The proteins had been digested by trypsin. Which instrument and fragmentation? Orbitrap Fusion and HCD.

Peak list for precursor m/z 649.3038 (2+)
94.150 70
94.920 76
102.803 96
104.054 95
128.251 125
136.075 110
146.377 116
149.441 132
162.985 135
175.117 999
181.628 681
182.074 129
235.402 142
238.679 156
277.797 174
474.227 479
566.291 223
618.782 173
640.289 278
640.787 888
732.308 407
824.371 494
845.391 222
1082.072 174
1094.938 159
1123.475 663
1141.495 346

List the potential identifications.
RTTDEEIYDR (confidence 99%)

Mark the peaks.
175.117 → y1
566.291 → y4
824.371 → y6
1141.495 → y9
474.227 → b4
732.308 → b6
845.391 → b7
1123.475 → b9
640.289 → precursor-H2O++
640.787 → precursor-NH3++
136.075 → Imm-Y